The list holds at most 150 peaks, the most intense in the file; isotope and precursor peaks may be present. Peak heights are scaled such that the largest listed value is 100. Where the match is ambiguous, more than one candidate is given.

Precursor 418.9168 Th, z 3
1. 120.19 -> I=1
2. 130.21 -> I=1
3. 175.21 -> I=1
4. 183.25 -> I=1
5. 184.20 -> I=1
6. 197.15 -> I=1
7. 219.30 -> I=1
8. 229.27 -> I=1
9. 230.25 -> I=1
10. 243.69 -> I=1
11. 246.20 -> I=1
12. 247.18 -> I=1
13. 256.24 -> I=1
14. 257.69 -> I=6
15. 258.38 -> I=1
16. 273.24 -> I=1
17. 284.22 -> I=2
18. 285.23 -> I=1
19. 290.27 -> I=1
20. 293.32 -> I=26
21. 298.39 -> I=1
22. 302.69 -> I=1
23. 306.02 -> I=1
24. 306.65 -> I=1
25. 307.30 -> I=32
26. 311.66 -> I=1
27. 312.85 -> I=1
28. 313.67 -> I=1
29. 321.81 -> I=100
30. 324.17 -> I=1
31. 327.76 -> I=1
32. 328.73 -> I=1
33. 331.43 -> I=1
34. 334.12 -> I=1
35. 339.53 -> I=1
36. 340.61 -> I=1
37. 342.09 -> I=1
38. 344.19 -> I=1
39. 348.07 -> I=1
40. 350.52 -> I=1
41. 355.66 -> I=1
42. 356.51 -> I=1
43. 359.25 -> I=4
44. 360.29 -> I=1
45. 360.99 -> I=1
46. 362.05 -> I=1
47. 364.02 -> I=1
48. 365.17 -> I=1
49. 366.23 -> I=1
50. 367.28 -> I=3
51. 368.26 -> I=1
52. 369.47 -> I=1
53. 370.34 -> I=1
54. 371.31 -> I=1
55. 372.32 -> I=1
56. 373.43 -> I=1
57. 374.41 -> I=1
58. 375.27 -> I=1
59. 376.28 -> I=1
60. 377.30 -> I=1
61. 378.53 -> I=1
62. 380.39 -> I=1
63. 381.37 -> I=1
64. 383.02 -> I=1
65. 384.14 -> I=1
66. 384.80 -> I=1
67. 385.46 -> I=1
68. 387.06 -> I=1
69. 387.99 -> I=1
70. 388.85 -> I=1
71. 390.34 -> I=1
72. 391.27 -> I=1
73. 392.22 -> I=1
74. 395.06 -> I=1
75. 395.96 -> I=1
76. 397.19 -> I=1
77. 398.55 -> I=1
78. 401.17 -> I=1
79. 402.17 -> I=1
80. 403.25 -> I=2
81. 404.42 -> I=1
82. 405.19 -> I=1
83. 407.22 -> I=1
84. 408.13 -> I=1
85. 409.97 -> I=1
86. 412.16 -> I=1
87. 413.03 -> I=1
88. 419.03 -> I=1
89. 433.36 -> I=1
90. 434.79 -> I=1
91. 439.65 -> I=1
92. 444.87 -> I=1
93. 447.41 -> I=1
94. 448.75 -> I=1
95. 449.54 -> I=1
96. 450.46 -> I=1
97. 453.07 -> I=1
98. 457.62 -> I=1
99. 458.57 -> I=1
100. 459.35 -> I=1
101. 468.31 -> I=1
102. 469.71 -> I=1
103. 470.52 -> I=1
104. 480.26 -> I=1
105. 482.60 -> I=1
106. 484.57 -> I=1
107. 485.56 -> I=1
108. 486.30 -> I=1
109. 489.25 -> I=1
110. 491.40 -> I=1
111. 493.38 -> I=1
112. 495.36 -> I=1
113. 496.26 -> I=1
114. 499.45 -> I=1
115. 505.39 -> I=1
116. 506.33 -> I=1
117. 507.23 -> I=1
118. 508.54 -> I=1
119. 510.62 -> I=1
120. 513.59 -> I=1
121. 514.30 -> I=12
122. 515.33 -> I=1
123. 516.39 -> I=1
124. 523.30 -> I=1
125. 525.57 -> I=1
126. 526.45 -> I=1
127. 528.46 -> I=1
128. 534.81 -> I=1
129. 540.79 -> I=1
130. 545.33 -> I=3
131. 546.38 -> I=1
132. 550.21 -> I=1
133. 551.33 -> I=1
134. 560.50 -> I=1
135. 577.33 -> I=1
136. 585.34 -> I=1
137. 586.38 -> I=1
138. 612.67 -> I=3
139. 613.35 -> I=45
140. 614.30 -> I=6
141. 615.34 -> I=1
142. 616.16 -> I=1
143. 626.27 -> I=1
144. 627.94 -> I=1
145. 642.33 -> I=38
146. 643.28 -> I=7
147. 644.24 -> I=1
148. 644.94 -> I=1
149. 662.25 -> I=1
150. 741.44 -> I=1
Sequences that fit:
1) (tmt)-HFVPWLAR, probability 99%
Modifications: a TMT 6/10/11-plex tag on the N-terminus
Chemical formula: C59[13C]4H92N15[15N]O11
Error: +4.0 ppm
Bonds covered: 5 of 7
Organism: Mus musculus
Precursor neutral mass: 1253.729 Da
Identified fragments: y3 = 359.25 | y4 = 545.33 | y5 = 642.33 | y5++ = 321.81 | b1 = 367.28 | b2 = 514.30 | b2++ = 257.69 | b3 = 613.35 | b3++ = 307.30 | y3 13C = 360.29 | b1 13C = 368.26 | b2 13C = 515.33 | y4 13C = 546.38 | b3 13C = 614.30 | y5 13C = 643.28

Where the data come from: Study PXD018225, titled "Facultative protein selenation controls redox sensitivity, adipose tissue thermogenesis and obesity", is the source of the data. Sample organism: Mus musculus. Peptides were produced with trypsin as the protease. Fragmentation was carried out by CID, with LTQ Orbitrap Velos as the instrument. The fragment scans are low resolution (about ±0.5 m/z).